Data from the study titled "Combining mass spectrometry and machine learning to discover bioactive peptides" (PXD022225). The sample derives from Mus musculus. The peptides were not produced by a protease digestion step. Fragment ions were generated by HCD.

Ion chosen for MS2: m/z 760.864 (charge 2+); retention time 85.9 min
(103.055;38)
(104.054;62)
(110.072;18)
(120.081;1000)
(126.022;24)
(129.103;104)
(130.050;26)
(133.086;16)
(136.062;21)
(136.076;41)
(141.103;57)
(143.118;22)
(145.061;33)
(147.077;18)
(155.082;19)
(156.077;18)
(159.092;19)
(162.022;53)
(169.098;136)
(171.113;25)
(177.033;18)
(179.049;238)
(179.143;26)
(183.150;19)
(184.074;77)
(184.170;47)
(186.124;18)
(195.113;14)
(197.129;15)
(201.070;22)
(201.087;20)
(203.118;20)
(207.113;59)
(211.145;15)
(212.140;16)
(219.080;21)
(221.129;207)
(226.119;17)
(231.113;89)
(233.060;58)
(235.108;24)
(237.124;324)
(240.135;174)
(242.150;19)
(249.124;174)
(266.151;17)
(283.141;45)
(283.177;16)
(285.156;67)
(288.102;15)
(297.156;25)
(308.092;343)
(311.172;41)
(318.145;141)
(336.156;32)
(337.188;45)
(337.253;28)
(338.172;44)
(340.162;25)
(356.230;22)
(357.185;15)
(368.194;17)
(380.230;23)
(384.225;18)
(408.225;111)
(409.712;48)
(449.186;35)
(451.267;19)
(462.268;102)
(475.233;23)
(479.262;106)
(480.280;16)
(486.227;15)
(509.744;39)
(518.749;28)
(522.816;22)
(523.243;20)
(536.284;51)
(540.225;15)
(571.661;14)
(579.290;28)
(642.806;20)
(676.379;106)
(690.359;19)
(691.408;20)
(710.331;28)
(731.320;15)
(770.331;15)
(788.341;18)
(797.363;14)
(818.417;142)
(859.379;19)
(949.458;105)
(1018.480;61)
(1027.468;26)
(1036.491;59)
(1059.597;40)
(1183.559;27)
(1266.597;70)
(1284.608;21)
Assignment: APAPAAGPGQMSFTFA, probability 0.99
Elemental formula: C69H101N17O20S | Share of listed intensity explained: 61% | Bonds covered: 12 of 15 | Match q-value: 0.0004 | From protein: ATP synthase F(1) complex subunit delta, mitochondrial (Atp5f1d, Q9D3D9) | Observed mass: 1519.713 Da | Residues the ladder does not order: A1-P2, P8-G9, F15-A16
Peak annotations: F immonium 120.081 | y2 237.124 | int(FT-CO) 221.129 | int(FT) 249.124 | b3 240.135 | b10 818.417 | int(SFT-H2O) 318.145 | b2 169.098 | b5 408.225 | b6 479.262 | b11 949.458 | int(FT-H2O) 231.113 | b14-H2O 1266.597 | M immonium 104.054 | b12-H2O 1018.480 | b12 1036.491 | int(SF-CO) 207.113 | a2 141.103 | b7 536.284 | int(PGQ) 283.141 | b4 337.188 | y3 338.172 | int(APAA) 311.172 | int(SFT) 336.156 | b13 1183.559 | int(GPGQ) 340.162 | int(PAAG) 297.156 | int(SF) 235.108 | a5 380.230 | int(MS-H2O) 201.070 | int(MS) 219.080 | b14 1284.608 | a6 451.267 | int(GP) 155.082 | b9 690.359 | int(AGP) 226.119 | int(PAP) 266.151 | a3 212.140